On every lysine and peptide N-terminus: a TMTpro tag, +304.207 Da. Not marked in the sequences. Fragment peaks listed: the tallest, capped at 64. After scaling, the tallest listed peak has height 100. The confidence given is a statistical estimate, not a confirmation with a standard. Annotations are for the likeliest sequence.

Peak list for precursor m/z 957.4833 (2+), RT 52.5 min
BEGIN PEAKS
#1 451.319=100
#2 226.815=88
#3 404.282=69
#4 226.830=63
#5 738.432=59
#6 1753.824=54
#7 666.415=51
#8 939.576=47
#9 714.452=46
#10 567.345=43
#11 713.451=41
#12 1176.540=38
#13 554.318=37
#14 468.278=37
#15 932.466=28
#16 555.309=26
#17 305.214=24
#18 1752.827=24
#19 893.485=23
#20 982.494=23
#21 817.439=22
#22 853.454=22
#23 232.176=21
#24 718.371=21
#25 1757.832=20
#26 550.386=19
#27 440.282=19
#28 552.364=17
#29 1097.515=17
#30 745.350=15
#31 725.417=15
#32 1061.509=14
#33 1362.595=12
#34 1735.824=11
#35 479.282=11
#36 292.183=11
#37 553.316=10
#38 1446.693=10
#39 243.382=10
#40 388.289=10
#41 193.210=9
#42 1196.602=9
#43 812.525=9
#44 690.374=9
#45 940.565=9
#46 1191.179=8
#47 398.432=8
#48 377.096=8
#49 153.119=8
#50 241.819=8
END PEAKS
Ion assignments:
ion	m/z
y1+ +K	451.319
y2+ +T	552.364
y4+ +GE	738.432
y5+ +N(deam)	853.454
y6+ +E	982.494
y7+ +D	1097.515
y8+ +V	1196.602
y10+ +SY	1446.693
b1+ +Y	468.278
b2+ +S	555.309
b3+ +Y	718.371
b4+ +V	817.439
b5+ +D	932.466
b6+ +E	1061.509
b7+ +N(deam)	1176.540
b9+ +GE	1362.595
a1+	440.282
a3+	690.374
whole tag	305.214
Likeliest peptide: YSYVDEN(deam)GETK - very strong
Mods: deamidation on N7 | Molecular formula: C72[13C]14H130N14[15N]4O30 | Calculated monoisotopic mass: 1912.9551 Da | Error: -1.6 ppm | Bonds covered: 9 of 10 | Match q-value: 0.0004 | Precursor neutral mass: 1912.952 Da

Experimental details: Enzyme used for proteolysis: trypsin. The mass spectrometer used for acquisition was Orbitrap Fusion Lumos.